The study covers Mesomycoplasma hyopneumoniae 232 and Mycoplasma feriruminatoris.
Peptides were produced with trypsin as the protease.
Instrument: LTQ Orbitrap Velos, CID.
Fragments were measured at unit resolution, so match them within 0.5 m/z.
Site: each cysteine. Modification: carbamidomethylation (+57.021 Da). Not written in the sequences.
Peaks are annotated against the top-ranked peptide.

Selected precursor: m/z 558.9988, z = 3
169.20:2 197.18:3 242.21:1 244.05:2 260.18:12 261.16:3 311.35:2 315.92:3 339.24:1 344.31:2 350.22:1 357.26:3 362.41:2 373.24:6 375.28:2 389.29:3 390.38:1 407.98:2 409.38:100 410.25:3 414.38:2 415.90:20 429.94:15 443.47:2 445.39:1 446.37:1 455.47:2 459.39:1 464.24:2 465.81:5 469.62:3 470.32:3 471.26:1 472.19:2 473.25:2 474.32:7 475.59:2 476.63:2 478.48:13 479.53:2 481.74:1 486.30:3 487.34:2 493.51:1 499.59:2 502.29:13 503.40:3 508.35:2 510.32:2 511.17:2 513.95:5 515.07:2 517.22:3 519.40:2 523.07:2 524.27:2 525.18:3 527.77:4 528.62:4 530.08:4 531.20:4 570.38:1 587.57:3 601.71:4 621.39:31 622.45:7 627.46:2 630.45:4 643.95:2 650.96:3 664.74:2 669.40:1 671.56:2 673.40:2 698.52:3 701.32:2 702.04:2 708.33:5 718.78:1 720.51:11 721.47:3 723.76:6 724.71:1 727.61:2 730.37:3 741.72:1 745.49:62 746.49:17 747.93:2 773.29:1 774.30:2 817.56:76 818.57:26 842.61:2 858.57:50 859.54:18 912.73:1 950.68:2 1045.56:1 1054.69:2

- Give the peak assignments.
  409.38 = y7²⁺, 817.56 = y7, 745.49 = b6, 858.57 = b7, 621.39 = y5, 818.57 = y7 isotope, 859.54 = b7 isotope, 746.49 = b6 isotope, 429.94 = b7²⁺, 478.48 = b8²⁺, 502.29 = b4, 260.18 = y2, 720.51 = y6, 474.32 = y4, 622.45 = y5 isotope, 373.24 = b6²⁺, 465.81 = y8²⁺, 527.77 = b9²⁺, 630.45 = b5, 503.40 = b4 isotope, 721.47 = y6 isotope, 650.96 = b11²⁺, 389.29 = b3, 587.57 = y10²⁺, 357.26 = y3-H2O, 311.35 = y5²⁺, 643.95 = y11²⁺, 375.28 = y3

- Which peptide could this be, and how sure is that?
  KFIIQDLPVFVDLK - 99%

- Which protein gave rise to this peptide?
  Protein p102 (P102, Q601M0, Mesomycoplasma hyopneumoniae), residues 407 to 420 (other genes whose proteins hold it: 1).

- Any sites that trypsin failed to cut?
  1 altogether: after K1.

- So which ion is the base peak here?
  m/z 409.38 is y7²⁺: the last 7 residues (PVFVDLK), charge 2+.

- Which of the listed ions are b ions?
  b3, b4, b5, b6, b7, b8, b9 and b11.